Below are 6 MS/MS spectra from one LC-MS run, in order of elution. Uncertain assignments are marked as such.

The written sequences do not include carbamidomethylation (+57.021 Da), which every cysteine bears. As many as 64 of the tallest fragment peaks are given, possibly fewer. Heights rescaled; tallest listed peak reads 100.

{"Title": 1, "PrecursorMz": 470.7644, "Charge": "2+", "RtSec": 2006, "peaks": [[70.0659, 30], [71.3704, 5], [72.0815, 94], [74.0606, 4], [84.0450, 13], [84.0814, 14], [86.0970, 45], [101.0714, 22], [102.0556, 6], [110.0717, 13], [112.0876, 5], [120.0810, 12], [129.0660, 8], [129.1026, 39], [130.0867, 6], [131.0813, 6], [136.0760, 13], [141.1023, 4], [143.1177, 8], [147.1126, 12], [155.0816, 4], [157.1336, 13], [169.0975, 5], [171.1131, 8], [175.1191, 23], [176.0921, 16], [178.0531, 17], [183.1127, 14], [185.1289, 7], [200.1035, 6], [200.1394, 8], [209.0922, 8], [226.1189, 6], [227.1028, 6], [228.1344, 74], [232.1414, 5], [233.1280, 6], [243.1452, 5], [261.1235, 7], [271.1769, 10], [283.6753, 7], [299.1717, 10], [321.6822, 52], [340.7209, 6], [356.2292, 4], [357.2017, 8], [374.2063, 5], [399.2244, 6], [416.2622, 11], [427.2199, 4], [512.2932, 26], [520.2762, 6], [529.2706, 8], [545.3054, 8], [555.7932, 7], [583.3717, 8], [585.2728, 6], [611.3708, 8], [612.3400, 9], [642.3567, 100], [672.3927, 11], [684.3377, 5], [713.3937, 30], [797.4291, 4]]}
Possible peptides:
1. AGVAPELQR 99%
Modifications: none
Precursor mass error: +0.5 ppm
From protein: Ubiquitin family protein, expressed (Esi_0211_0010, D7FR67)
Residues whose order the peaks leave open: A1-G2, L7-Q8
Identified fragments: y1 175.1191; y3 416.2622; y4 545.3054; y5 642.3567; y5++ 321.6822; y6 713.3937; y6++ 357.2017; b2 129.0660; b3 228.1344; b4 299.1717; a2 101.0714; a3 200.1394; a4 271.1769; int AP-CO 141.1023; int VA-CO 143.1177; int AP 169.0975; int VA 171.1131; int PE-H2O 209.0922; int PE 227.1028; imm. P 70.0659; imm. V 72.0815; imm. E-H2O 84.0450; imm. L/I 86.0970; imm. E 102.0556; imm. R-NH3 112.0876

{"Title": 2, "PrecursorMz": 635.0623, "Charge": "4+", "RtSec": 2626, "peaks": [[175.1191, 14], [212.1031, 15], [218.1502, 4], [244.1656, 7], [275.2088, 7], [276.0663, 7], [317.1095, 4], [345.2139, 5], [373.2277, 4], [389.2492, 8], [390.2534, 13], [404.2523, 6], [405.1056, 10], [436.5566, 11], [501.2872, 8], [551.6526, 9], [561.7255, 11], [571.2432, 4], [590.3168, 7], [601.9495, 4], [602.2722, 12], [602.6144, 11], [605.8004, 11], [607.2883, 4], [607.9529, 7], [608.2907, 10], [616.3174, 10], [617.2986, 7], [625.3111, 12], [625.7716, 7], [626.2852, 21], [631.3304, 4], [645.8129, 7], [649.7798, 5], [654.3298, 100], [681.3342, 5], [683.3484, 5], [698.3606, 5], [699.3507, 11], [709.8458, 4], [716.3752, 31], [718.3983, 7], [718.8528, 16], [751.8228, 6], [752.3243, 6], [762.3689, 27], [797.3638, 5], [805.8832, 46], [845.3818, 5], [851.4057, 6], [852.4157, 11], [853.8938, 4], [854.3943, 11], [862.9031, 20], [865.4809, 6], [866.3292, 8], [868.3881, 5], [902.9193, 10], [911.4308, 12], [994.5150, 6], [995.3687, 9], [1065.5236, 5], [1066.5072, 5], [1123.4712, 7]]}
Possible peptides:
1. KMLGATNPNSSEPGSLRGDYCIR[Methyl] 65%
2. KMLGATNPNSSEPGSLR[Methyl]GDYCIR 30%
Positional isomers that this scan does not fully resolve.
From protein: nucleoside-diphosphate kinase (Esi_0101_0041, D7FGR6)
Identified fragments, assuming the first: y4 625.3111; y6 797.3638; y10++ 605.8004; y11++ 654.3298; y11+++ 436.5566; y12++ 718.8528; y13++ 762.3689; y14++ 805.8832; y15++ 862.9031; y16++ 911.4308; y16+++ 607.9529; b3 373.2277; b5 501.2872; b7 716.3752; y4-NH3 608.2907; y11-NH3++ 645.8129; y12-H2O++ 709.8458; y15-H2O++ 853.8938; y15-NH3++ 854.3943; y16-NH3++ 902.9193; b7-H2O 698.3606; b7-NH3 699.3507; b12-NH3++ 607.2883; int NP 212.1031

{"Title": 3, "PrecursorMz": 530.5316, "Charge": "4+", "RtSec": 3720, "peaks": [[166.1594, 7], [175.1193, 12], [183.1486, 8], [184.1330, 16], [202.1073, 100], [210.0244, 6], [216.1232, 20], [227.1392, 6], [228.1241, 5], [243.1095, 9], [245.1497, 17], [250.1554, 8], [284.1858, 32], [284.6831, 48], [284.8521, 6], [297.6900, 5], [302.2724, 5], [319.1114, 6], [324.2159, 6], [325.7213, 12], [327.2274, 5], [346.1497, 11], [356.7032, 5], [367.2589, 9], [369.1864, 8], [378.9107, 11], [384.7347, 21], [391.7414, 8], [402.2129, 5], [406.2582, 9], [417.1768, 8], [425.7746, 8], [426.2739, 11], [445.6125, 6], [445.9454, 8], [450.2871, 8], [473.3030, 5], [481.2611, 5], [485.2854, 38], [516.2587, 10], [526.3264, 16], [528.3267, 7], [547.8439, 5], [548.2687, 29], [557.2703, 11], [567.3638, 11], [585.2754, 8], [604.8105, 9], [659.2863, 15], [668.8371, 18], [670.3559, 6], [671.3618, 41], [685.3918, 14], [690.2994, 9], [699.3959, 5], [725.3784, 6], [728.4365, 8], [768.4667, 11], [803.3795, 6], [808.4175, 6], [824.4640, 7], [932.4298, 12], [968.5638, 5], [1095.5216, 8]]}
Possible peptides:
1. NQLNSLLGAIGETHPHYVR 99%
Modifications: none
Precursor mass error: +0.1 ppm
From protein: P-type phospholipid transporter (Esi_0263_0021, D7FU18)
Residues whose order the peaks leave open: N1-Q2, L3-S5, G8-A9, G11-T13, P15-V18
Identified fragments: y1 175.1193; y5 671.3618; y6 808.4175; y9 1095.5216; y9++ 548.2687; y10++ 604.8105; y12++ 668.8371; y13++ 725.3784; b2 243.1095; b5 557.2703; b6 670.3559

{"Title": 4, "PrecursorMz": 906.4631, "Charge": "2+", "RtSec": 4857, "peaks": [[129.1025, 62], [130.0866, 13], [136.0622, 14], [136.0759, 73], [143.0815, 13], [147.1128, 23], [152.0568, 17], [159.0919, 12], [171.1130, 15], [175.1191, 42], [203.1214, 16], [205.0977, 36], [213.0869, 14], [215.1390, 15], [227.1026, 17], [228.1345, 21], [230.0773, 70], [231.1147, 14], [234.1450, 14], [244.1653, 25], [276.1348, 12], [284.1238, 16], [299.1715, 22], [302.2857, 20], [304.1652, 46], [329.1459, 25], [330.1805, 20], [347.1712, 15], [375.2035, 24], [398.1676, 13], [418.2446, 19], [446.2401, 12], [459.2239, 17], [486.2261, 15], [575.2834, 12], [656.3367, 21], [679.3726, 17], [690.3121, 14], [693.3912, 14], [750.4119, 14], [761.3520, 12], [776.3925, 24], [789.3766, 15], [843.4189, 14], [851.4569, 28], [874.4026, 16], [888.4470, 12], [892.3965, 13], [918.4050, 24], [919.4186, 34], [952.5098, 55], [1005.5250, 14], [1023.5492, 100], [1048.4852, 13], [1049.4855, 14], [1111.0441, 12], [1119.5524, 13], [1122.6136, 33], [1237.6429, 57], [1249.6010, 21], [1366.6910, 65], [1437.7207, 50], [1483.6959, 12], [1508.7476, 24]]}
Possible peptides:
1. FGVAAEDVATTAYEIVR 99%
Modifications: none
Precursor mass error: +0.8 ppm
From protein: Superoxide dismutase (Esi_0056_0049, D8LPY1)
Residues whose order the peaks leave open: F1-G2, Y13-V16
Identified fragments: y1 175.1191; y5 679.3726; y6 750.4119; y7 851.4569; y8 952.5098; y9 1023.5492; y10 1122.6136; y11 1237.6429; y12 1366.6910; y13 1437.7207; y14 1508.7476; b2 205.0977; b3 304.1652; b4 375.2035; b5 446.2401; b6 575.2834; b7 690.3121; b8 789.3766; y9-H2O 1005.5250; a5 418.2446; int AA 143.0815; int VA 171.1130; int GVA 228.1345; int GVAA 299.1715; imm. Y 136.0759

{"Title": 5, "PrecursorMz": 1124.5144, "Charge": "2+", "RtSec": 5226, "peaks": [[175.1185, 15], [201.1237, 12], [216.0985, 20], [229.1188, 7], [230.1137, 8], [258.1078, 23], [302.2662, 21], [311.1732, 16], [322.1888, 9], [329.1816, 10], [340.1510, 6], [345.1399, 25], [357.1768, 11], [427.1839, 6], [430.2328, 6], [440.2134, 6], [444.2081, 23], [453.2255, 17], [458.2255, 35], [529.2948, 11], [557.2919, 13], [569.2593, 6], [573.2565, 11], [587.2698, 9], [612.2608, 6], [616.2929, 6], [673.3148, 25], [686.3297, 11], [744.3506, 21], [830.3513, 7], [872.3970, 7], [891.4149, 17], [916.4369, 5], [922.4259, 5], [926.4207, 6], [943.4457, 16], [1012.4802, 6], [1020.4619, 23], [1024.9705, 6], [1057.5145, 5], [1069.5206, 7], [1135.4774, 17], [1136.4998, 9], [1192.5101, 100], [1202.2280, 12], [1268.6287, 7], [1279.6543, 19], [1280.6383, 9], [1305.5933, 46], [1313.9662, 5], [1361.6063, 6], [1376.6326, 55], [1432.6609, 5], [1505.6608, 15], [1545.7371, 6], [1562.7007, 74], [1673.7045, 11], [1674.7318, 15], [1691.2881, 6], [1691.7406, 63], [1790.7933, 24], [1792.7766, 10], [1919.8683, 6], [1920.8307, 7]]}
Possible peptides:
1. ISQEVEGEALGDEFAGYMFR 99%
Modifications: none
Precursor mass error: -0.5 ppm
From protein: 40S ribosomal protein S6 (Esi_0861_0003, D7G827)
Residues whose order the peaks leave open: I1-S2
Identified fragments: y1 175.1185; y2 322.1888; y3 453.2255; y4 616.2929; y5 673.3148; y6 744.3506; y7 891.4149; y8 1020.4619; y9 1135.4774; y10 1192.5101; y11 1305.5933; y12 1376.6326; y13 1505.6608; y14 1562.7007; y15 1691.7406; y16 1790.7933; y17 1919.8683; b2 201.1237; b3 329.1816; b4 458.2255; b5 557.2919; b6 686.3297; b8 872.3970; b9 943.4457; y15-H2O 1673.7045; y15-NH3 1674.7318; b3-H2O 311.1732; b4-H2O 440.2134; b9-NH3 926.4207; a4 430.2328; a5 529.2948; int SQ 216.0985; int EV 229.1188; int QE-CO 230.1137; int QE 258.1078; int SQE 345.1399; int QEV 357.1768; int SQEV 444.2081

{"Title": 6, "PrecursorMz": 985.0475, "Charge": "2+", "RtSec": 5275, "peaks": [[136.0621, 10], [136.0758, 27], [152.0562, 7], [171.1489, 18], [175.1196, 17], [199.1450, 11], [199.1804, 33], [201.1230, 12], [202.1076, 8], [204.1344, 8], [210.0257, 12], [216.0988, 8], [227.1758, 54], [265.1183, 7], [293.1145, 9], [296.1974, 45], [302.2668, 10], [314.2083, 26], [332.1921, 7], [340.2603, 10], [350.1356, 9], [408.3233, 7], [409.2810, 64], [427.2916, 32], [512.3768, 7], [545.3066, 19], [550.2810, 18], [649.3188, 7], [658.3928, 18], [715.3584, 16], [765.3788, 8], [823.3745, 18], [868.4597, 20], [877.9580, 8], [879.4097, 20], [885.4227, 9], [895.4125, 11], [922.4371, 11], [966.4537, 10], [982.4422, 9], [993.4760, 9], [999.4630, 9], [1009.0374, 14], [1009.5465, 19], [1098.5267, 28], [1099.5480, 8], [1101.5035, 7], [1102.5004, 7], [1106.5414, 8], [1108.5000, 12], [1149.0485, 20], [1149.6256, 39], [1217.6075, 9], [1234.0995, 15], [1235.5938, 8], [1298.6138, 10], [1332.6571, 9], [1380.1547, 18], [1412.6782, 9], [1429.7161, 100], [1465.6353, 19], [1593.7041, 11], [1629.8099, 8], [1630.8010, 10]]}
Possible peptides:
1. LLLSLPDTDTEILNVQGK 99%
Modifications: none
Precursor mass error: +1.3 ppm
From protein: Uncharacterized protein (Esi_0052_0016, D8LP11)
Residues whose order the peaks leave open: D7-I12, N14-V15, G17-K18
Identified fragments: y2 204.1344; y3 332.1921; y5 545.3066; y6 658.3928; y12 1332.6571; y13 1429.7161; y13++ 715.3584; y15 1629.8099; b2 227.1758; b3 340.2603; b4 427.2916; y10-NH3 1099.5480; y10-NH3++ 550.2810; y13-NH3 1412.6782; b4-H2O 409.2810; a2 199.1804; int LLS-H2O 296.1974; int LLS 314.2083; y15 13C 1630.8010

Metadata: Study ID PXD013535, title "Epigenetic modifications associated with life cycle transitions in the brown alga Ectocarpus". Sample organism: Ectocarpus siliculosus. Histones acid-extracted from isolated nuclei, TCA-precipitated, separated on 14% SDS-PAGE; bands excised and digested with trypsin/LysC (or chymotrypsin, ArgC, elastase); nanoLC-MS/MS on Q Exactive HF-X or TripleTOF 6600, Mascot search. Conditions of this sample: strain: Ec32; material: histones from isolated nuclei; extract: acid-extracted histones, SDS-PAGE gel band, protease digest. The protease used was trypsin. Instrument = Q Exactive HF-X; fragmentation = HCD.